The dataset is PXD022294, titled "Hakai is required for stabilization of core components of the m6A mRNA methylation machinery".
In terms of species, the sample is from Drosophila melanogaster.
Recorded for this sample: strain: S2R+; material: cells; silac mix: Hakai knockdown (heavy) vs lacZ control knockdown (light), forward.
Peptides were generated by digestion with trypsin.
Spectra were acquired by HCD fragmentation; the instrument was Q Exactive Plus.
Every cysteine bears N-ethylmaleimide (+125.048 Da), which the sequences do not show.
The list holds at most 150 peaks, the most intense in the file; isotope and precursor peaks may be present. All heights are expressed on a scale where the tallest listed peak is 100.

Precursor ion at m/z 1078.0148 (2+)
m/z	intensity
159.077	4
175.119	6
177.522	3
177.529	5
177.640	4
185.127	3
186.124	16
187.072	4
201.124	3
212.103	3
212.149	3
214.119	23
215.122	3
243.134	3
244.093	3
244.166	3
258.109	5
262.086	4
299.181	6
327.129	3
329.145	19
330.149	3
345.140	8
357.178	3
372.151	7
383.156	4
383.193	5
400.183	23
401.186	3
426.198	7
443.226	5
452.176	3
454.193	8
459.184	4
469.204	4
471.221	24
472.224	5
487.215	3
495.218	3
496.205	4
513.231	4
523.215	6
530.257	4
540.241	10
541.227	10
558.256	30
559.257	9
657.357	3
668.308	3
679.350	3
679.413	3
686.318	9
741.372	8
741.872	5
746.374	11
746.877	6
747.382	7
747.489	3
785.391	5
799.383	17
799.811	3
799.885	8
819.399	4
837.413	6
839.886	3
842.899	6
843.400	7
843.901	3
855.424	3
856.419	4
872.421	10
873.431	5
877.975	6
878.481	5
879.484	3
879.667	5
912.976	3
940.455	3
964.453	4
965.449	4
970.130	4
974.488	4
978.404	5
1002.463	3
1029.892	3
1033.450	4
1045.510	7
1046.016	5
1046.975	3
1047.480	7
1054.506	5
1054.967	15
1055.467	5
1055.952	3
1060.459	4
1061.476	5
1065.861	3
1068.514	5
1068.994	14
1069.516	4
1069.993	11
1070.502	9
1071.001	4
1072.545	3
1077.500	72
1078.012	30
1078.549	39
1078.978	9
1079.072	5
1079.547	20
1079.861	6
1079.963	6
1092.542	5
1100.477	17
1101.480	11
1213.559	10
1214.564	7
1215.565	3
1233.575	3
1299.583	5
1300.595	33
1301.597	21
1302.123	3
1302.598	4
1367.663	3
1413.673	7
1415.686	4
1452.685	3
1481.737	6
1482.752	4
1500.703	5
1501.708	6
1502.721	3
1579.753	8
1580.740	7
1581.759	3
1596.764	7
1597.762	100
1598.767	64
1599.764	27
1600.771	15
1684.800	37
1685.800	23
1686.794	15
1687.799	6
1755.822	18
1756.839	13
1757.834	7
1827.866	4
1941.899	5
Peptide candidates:
1. NVDAASPSLSICSVQSGDSGK(+8.01) | 0.99
Monoisotopic mass: 2153.9990 Da; Explained intensity: 61%; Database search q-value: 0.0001; Protein match: RE73736p (spoon, Q7KVW1); Order taken from the database: N1-V2, G17-D18, G20-K21
Assigned peaks:
internal-AS 159.077
a2 186.124
internal-DA 187.072
internal-SL 201.124
y2 212.149
b2 214.119
b2 iso1 215.122
internal-DAA 258.109
y3 299.181
b3 329.145
b3 iso1 330.149
internal-DAAS 345.140
internal-VDAA 357.178
b4-NH3 383.156
b4 400.183
b4 iso1 401.186
a5 443.226
b5-NH3 454.193
b5 471.221
b5 iso1 472.224
a6 530.257
b6-H2O 540.241
b6-NH3 541.227
b6 558.256
b6 iso1 559.257
y7-H2O 668.308
y7 686.318
y8 785.391
y15^2+ 799.383
y15^2+ iso1 799.885
b9-H2O 837.413
y16^2+ 842.899
y16^2+ iso1 843.400
y16^2+ iso2 843.901
b9 855.424
y9 872.421
y9 iso1 873.431
parent-H2O^2+ 1068.994
parent^2+ 1078.012
y10 1100.477
y10 iso1 1101.480
y11 1213.559
y11 iso1 1214.564
y11 iso2 1215.565
y12 1300.595
y12 iso1 1301.597
y12 iso2 1302.598
y13 1413.673
b14-NH3 1452.685
y14 1500.703
y14 iso1 1501.708
y14 iso2 1502.721
b15-H2O 1579.753
b15 1597.762
b15 iso1 1598.767
b15 iso2 1599.764
b15 iso3 1600.771
b16 1684.800
b16 iso1 1685.800
b16 iso2 1686.794
b16 iso3 1687.799
y17 1755.822
y17 iso1 1756.839
y17 iso2 1757.834
y19 1941.899